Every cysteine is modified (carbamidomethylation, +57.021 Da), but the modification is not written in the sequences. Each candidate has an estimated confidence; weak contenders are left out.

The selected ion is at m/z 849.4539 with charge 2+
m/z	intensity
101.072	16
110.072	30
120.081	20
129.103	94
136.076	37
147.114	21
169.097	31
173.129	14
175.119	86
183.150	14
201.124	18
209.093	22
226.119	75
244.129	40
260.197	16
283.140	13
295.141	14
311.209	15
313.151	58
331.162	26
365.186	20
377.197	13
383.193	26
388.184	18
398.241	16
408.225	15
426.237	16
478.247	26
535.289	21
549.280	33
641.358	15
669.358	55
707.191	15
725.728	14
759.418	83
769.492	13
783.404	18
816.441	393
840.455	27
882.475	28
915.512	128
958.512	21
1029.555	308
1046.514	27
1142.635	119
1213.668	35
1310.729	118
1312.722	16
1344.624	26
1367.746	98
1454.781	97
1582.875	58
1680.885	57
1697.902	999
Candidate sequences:
1. DKSGPALNVGPIATAMR (99%)
Modifications: none
Monoisotopic mass: 1696.8930 Da
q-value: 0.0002
Residues whose order the peaks leave open: P11-I12, A15-M16
Fragment annotation:
p 1697.902
y8 816.441
y10 1029.555
y9 915.512
y11 1142.635
y13 1310.729
y14 1367.746
y15 1454.781
y1 175.119
y7 759.418
b2-H2O 226.119
b3-H2O 313.151
y16 1582.875
b7 669.358
b2 244.129
y12 1213.668
y5 549.280
int PA 169.097
b9 882.475
p-H2O^2+ 840.455
y4 478.247
b3 331.162
b4 388.184
b8 783.404
int ALNV 398.241
a7 641.358
y3 377.197

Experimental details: This sample is of Trypanosoma brucei origin. Recorded for this sample: material: cells; time: bloodstream form. Digestion of the proteins employed trypsin. Acquisition instrument: Q Exactive. The peak lists were processed by MaxQuant, which moves fragments of known charge to their 1+ m/z.